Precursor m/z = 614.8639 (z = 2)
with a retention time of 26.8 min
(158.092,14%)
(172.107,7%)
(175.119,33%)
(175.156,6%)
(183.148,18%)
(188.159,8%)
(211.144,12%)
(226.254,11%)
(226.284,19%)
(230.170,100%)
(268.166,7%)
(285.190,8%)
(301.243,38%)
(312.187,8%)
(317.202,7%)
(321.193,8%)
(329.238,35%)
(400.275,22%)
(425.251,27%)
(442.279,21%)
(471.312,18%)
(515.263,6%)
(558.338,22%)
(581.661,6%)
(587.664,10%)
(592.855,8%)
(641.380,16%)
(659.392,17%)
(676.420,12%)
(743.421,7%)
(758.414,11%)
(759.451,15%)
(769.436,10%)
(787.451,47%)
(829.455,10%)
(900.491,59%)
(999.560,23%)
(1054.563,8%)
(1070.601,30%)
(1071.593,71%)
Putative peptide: (tmt)-VAASTQPLGR
Conf.: high, 99%
Modifications: a TMT 6/10/11-plex tag on the N-terminus | Share of listed intensity explained: 65% | Bonds covered: 6 of 9 | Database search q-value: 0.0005 | Organism: Homo sapiens | Residues the ladder does not order: S4-T5, P7-G9
Peaks accounted for: [(158.092, "y1-NH3"), (175.119, "y1"), (183.148, "int(PL-CO)"), (211.144, "int(PL)"), (230.170, "tag ion"), (268.166, "int(PLG)"), (301.243, "a1"), (329.238, "b1"), (400.275, "b2"), (425.251, "y4-NH3"), (442.279, "y4"), (471.312, "b3"), (641.380, "b5-H2O"), (659.392, "b5"), (758.414, "y7"), (759.451, "a6"), (769.436, "b6-H2O"), (787.451, "b6"), (829.455, "y8"), (900.491, "y9")]

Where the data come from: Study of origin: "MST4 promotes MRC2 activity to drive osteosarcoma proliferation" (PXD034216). This sample is of Homo sapiens origin. Conditions of this sample: strain: SaOS-2; material: osteosarcoma cells; tmt mix: MST4 overexpression and empty vector control, three replicates each. Peptides were produced with trypsin as the protease. Instrument: Orbitrap Fusion; fragmentation: HCD.